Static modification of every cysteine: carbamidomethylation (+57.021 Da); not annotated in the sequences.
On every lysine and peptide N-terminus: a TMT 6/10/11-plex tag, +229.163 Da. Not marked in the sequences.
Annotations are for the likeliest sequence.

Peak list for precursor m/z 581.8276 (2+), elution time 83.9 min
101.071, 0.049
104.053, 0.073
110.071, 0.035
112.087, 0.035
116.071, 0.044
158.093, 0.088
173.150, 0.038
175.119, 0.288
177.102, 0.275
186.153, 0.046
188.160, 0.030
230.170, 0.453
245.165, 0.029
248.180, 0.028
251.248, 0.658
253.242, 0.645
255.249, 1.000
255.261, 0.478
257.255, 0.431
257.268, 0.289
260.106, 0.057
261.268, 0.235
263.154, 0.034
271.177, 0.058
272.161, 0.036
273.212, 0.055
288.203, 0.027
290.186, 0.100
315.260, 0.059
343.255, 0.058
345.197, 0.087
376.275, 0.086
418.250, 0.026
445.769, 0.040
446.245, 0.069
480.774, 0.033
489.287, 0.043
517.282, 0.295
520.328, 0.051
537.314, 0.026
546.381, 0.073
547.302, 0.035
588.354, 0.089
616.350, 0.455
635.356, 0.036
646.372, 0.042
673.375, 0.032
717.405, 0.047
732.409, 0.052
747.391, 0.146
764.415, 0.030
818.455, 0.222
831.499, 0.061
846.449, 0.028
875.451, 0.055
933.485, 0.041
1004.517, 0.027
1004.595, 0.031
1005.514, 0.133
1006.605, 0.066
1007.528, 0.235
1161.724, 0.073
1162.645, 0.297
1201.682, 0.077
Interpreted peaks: {"175.119": "y1", "288.203": "y2", "547.302": "y4", "646.372": "y5", "717.405": "y6", "818.455": "y7", "345.197": "b1", "446.245": "b2", "517.282": "b3", "616.350": "b4", "747.391": "b5", "875.451": "b6", "158.093": "y1-17", "271.177": "y2-17", "418.250": "a2", "489.287": "a3", "588.354": "a4", "1162.645": "prec", "272.161": "internal TAV", "101.071": "imm(Q)", "104.053": "imm(M)", "112.087": "imm(R-17)", "230.170": "intact tag"}
Peptide: DTAVMQLR (99%)
Explained intensity: 34%; Cleavages seen: 7 of 7; Protein: Coatomer subunit alpha (A0A3Q2DRP1); Protein positions: 351-358; Species: Cyprinodon variegatus; Observed mass: 1161.641 Da

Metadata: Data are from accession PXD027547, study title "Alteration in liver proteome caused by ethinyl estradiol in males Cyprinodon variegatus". Source species: Cyprinodon variegatus. The sample: run type: fraction series; material: liver; sex: male; TMT mix: 5 ethinyl estradiol 100 ng/L pools and 5 solvent control (DMSO) pools; time: 7 days exposure. Protease used: trypsin. MS used: LTQ Orbitrap Elite.